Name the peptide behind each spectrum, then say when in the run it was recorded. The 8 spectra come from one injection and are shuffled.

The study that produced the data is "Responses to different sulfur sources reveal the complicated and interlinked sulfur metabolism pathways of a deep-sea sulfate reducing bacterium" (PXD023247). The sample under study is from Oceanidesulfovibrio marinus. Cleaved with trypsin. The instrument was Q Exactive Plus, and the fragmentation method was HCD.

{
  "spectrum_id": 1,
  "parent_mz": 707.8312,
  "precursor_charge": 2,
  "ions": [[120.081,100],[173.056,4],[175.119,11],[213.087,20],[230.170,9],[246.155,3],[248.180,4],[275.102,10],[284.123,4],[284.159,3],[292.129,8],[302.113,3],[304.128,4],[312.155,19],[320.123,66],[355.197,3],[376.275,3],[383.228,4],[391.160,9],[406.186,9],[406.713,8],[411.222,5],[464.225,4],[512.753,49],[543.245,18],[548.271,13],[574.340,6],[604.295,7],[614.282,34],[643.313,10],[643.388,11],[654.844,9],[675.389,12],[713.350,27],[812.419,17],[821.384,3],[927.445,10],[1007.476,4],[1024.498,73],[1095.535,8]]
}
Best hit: DGFAPDVVAHC(+57.02)AR - 99%
Matched peaks:
immonium F	120.081
y9	1024.498
b3	320.123
y9++	512.753
y5	614.282
y6	713.350
internal PD	213.087
internal PDV	312.155
y4	543.245
y7	812.419
y10++	548.271
y1	175.119
y8	927.445
y3	406.186
b4	391.160
y10	1095.535
a3	292.129
y7++	406.713
internal PDVV	411.222
internal APD	284.123
y8++	464.225
b2	173.056
y9-NH3	1007.476
y2	246.155
b3-H2O	302.113
Recorded at 21.1 min

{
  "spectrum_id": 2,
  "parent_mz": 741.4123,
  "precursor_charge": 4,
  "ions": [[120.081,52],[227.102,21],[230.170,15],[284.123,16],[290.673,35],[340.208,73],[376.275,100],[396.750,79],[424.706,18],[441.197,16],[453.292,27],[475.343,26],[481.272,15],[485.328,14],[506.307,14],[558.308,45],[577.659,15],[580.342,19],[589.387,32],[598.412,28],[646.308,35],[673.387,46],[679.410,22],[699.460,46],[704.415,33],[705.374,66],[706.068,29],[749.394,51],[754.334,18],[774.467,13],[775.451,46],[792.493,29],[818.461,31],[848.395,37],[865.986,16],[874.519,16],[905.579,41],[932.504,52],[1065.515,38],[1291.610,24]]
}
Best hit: (+229.16)-NHVVILPLDDLSNAASEAVAN(+0.98)NVK(+229.16) - 95%
Matched peaks:
y1	376.275
b5++	396.750
b4++	340.208
y5	775.451
b10++	673.387
b6	905.579
b3++	290.673
y4	704.415
y3	589.387
b5	792.493
b6++	453.292
y2	475.343
b4	679.410
b3	580.342
y6	874.519
b14++	865.986
internal PLDD	441.197
intact tag	230.170
b2	481.272
Recorded at 52.2 min

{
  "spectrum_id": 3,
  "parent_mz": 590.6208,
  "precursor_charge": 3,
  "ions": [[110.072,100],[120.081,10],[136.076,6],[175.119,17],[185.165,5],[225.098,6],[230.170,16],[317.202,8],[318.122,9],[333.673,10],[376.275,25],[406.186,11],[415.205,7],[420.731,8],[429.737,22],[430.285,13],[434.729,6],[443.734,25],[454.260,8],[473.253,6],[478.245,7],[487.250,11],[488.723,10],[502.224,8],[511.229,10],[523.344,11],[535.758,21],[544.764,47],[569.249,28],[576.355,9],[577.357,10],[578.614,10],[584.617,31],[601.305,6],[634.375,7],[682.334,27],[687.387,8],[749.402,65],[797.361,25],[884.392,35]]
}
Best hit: (+229.16)-SIFGDHSDIYAC(+57.02)R - 99%
Matched peaks:
immonium H	110.072
b5	749.402
b8++	544.764
y7	884.392
precursor-H2O+++	584.617
y4	569.249
y5	682.334
b6++	443.734
y6	797.361
b8-H2O++	535.758
y1	175.119
intact tag	230.170
b2	430.285
y3	406.186
b7++	487.250
b3	577.357
immonium F	120.081
y8++	511.229
y2-NH3	318.122
y8-H2O++	502.224
b1	317.202
b7-H2O++	478.245
b4	634.375
b9++	601.305
internal HS	225.098
immonium Y	136.076
b6-H2O++	434.729
Recorded at 30.0 min

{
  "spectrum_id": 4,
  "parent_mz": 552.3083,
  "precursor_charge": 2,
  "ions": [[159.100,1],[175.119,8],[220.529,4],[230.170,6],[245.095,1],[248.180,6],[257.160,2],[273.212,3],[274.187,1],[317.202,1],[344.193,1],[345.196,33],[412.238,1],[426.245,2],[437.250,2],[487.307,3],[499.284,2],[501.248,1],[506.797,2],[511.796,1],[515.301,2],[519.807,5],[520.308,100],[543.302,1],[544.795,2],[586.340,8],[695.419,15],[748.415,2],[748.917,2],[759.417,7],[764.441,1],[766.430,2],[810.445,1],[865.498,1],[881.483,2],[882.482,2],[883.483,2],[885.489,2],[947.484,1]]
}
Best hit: (+229.16)-N(+0.98)GIAPM(+15.99)VR - 98%
Matched peaks:
precursor-CH4SO++	520.308
b1	345.196
y7-CH4SO	695.419
b4	586.340
y1	175.119
y7	759.417
intact tag	230.170
a3	487.307
b6-CH4SO	766.430
b3	515.301
y2-NH3	257.160
precursor-H2O++	543.302
y2	274.187
a1	317.202
y4-NH3	501.248
b7-CH4SO	865.498
Recorded at 20.5 min

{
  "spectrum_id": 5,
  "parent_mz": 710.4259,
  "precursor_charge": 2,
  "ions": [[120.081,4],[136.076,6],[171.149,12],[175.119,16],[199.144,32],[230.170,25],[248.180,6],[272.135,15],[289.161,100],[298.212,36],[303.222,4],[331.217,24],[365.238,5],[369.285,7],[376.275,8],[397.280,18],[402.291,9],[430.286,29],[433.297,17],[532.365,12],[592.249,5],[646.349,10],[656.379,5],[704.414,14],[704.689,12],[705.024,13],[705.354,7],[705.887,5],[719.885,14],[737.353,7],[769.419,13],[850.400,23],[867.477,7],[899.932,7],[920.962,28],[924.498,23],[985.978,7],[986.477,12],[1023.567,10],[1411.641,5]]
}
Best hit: VVVVVGYGDVGK(+229.16) - 99%
Matched peaks:
b3	298.212
b2	199.144
intact tag	230.170
y7	924.498
b4	397.280
y2	433.297
y5	704.414
a2	171.149
y3	532.365
y8	1023.567
y1	376.275
y6	867.477
a4	369.285
immonium Y	136.076
Recorded at 34.7 min

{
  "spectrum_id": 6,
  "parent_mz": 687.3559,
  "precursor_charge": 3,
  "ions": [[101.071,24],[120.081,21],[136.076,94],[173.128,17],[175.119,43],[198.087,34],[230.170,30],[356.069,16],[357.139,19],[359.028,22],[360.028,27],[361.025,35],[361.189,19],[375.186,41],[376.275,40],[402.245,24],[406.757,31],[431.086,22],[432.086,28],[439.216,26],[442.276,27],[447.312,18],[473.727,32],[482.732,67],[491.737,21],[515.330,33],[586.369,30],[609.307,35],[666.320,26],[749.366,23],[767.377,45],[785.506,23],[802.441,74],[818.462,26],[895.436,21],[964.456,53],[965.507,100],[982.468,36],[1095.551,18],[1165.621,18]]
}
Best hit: (+229.16)-TYDGTQSLYDTALNLR - 99%
Matched peaks:
y8	965.507
immonium Y	136.076
y7	802.441
b7-H2O	964.456
b5	767.377
y1	175.119
b7	982.468
b3	609.307
y4	515.330
intact tag	230.170
y5	586.369
immonium Q	101.071
y3	402.245
b5-H2O	749.366
b6	895.436
b8	1095.551
y10	1165.621
Recorded at 42.8 min

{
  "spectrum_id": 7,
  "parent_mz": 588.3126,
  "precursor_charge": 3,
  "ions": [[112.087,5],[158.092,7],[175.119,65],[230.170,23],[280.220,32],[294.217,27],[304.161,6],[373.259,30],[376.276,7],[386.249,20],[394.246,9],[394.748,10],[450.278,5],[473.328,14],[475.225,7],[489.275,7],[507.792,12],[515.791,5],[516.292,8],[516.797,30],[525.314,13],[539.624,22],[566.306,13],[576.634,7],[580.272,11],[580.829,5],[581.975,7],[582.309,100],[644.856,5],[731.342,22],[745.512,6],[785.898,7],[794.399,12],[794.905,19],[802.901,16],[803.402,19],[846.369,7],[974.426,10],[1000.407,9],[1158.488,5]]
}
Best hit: (+229.16)-K(+229.16)W(+15.99)QDQQGQDR - 90%
Matched peaks:
precursor-H2O+++	582.309
y1	175.119
b4++	516.797
b1++	294.217
intact tag	230.170
y6	731.342
b2-H2O++	386.249
b9++	794.905
b4-H2O++	507.792
y8	974.426
y4	475.225
b9-H2O++	785.898
y7	846.369
y1-NH3	158.092
b6++	644.856
b5++	580.829
immonium R-NH3	112.087
b3-H2O++	450.278
y9-H2O	1158.488
Recorded at 12.7 min

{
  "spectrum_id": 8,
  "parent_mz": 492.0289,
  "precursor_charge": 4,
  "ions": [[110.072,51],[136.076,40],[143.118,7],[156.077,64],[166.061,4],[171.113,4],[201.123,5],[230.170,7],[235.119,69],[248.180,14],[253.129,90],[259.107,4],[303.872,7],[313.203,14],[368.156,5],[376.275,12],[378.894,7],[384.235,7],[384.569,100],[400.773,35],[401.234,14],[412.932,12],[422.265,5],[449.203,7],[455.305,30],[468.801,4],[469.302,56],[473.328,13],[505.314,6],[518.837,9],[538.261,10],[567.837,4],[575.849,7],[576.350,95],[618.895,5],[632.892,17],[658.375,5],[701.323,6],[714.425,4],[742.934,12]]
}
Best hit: (+229.16)-K(+229.16)VNHVDIYGIDPH - 99%
Matched peaks:
b6+++	384.569
b6++	576.350
y2	253.129
y2-H2O	235.119
y1	156.077
b4++	469.302
immonium H	110.072
immonium Y	136.076
b3++	400.773
b7++	632.892
b4+++	313.203
b9++	742.934
y5	538.261
b5++	518.837
intact tag	230.170
internal GI-CO	143.118
internal DIYG	449.203
y6	701.323
b7+++	422.265
y3	368.156
b8++	714.425
internal GI	171.113
b6-NH3++	567.837
Recorded at 28.0 min